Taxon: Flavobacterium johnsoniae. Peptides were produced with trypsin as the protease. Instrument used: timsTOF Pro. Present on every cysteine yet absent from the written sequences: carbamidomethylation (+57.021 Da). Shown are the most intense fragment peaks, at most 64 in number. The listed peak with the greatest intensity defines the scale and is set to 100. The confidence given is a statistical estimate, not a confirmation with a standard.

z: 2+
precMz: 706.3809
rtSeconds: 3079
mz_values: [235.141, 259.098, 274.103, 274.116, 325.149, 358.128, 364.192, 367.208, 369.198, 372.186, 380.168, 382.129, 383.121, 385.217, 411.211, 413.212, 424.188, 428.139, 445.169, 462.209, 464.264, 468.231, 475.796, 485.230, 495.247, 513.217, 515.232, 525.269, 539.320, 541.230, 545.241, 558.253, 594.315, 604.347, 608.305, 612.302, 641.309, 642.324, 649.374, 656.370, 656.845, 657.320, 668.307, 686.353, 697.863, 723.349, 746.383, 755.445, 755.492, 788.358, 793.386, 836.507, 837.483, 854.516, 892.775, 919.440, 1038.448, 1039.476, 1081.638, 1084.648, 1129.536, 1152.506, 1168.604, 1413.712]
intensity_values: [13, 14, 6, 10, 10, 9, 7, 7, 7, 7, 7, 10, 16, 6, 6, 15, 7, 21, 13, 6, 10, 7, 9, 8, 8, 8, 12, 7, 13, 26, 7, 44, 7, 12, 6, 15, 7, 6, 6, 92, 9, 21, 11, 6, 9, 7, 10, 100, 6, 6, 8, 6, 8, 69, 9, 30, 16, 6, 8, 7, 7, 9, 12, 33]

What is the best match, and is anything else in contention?
DASGNIVVGANGLPK [confident, 99%]

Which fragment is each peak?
[(274.103, "b(3)"), (372.186, "int SGNI"), (428.139, "b(5)-NH3"), (445.169, "b(5)"), (475.796, "y(10)-NH3^2"), (541.230, "b(6)-NH3"), (558.253, "b(6)"), (604.347, "y(13)-H2O^2"), (656.370, "y(7)"), (657.320, "b(7)"), (697.863, "prec-NH3^2"), (755.445, "y(8)"), (837.483, "y(9)-NH3"), (854.516, "y(9)"), (1081.638, "y(11)"), (1168.604, "b(13)")]